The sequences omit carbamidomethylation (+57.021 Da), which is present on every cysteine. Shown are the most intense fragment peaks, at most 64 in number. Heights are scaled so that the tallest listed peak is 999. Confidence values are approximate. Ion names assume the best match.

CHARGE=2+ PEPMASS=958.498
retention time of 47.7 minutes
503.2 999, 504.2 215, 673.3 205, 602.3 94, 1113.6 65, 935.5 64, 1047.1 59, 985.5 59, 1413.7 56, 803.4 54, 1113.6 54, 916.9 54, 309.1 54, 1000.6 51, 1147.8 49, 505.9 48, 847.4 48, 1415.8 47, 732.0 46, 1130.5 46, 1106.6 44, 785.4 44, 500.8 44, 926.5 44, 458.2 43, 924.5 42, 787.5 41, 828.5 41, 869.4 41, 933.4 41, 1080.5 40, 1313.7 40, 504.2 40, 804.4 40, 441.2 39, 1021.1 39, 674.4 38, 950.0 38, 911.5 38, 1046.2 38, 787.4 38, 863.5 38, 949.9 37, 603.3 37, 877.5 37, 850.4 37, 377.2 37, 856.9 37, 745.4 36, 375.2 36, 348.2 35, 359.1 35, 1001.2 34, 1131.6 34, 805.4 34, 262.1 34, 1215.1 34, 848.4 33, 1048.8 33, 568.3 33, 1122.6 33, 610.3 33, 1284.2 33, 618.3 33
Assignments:
503.2 → y4
602.3 → y5 +V
673.3 → y6 +A
1113.6 → y10
262.1 → b3 +GFG
375.2 → b4 +L
504.2 → b5 +E
803.4 → b8 +EGL
1130.5 → b11 +QAQ
1413.7 → b14 +LAV
785.4 → b8-H2O
603.3 → y5 iso1
674.4 → y6 iso1
1131.6 → b11 iso1
Possible sequences:
#1 GFGLEEGLQAQLAVPVCK | 99%
Modified residues: only the fixed ones
Formula: C85H138N22O26S
Calculated monoisotopic mass: 1914.9873 Da
Matched intensity: 48%
From protein: 40S ribosomal protein S8 (A0A7L5NU62)

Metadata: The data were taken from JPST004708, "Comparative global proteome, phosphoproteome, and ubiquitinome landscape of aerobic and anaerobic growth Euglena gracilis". Sample species: Euglena gracilis. Recorded for this sample: strain: NIES-48; material: cells; treatment: anaerobic (sealed, dark, no shaking, 2 days); medium: nitrogen-free modified Cramer-Myers medium pH 3.5; extract: K-epsilon-GG ubiquitin remnant peptide enrichment; method: timsTOF HT, 60 min gradient, DDA. Protein digestion was performed with trypsin. MS2 resolution: low (0.5 m/z tolerance).